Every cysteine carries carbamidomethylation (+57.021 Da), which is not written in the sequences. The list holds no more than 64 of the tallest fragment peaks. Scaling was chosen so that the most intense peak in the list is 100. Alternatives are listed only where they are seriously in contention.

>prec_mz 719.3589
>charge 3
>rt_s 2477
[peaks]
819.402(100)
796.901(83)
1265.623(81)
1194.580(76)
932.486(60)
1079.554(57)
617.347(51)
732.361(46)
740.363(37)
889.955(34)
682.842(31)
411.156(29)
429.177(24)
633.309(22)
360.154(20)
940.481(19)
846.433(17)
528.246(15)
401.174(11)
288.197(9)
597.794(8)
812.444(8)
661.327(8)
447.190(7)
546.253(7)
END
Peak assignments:
- 819.402: y7
- 796.901: y14(2+)
- 1265.623: y11
- 1194.580: y10
- 932.486: y8
- 1079.554: y9
- 617.347: y5
- 732.361: y6
- 740.363: y13(2+)
- 889.955: y16(2+)
- 682.842: y12(2+)
- 633.309: y11(2+)
- 360.154: b3-H2O
- 940.481: y17(2+)
- 846.433: y15(2+)
- 597.794: y10(2+)
- 447.190: b4-H2O
- 546.253: b5-H2O
Peptide: EFTSVIDVADFLSN[Deamidated]GQEKR
Confidence in the match: 98%
Alternative assignments: none
Mods: deamidation on N14 | Theoretical neutral mass: 2155.0433 Da | Precursor error: +5.3 ppm | Cleavages seen: 13 of 18 | Measured neutral mass: 2155.055 Da | Residues the ladder does not order: E1-F2, G15-R19

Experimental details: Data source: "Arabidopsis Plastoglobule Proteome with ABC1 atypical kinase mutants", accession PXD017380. This one is from Arabidopsis thaliana. Sample details: strain: Col-0; time: 2.5 weeks growth; medium: soil, 16 hour photoperiod. The peptides result from digestion with trypsin. MS used: Q Exactive.